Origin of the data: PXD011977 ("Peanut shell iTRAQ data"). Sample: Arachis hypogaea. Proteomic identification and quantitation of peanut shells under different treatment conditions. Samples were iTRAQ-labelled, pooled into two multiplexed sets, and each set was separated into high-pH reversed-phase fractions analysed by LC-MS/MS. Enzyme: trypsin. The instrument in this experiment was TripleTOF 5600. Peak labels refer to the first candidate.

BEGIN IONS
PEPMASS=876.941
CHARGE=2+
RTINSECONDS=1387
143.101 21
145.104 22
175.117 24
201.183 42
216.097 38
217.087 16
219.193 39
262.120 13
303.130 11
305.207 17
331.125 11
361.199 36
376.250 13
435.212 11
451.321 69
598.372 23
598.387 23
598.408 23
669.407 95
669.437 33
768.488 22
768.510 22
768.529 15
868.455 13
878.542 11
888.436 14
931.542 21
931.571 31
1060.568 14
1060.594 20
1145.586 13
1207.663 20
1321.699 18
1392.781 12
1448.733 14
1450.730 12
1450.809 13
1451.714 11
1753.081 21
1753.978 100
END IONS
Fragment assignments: 451.32 [y1 +K[iTRAQ8plex]], 598.39 [y2 +F], 768.49 [y4 +VA], 931.54 [y5 +Y], 1060.59 [y6 +E], 1207.66 [y7 +F], 1321.70 [y8 +N], 1450.73 [y9 +E], 216.10 [b2 +SQ], 303.13 [b3 +S], 331.13 [int(SEN)]
Potential peptides:
  SQSENFEYVAFK[iTRAQ8plex] [99%]
PTMs: an iTRAQ 8-plex tag on K12
Molecular formula: C73[13C]7H117N18[15N]O25
Theoretical neutral mass: 1751.8673 Da
Intensity explained: 27%
Order not fixed by the main ion series: S1-Q2, V9-A10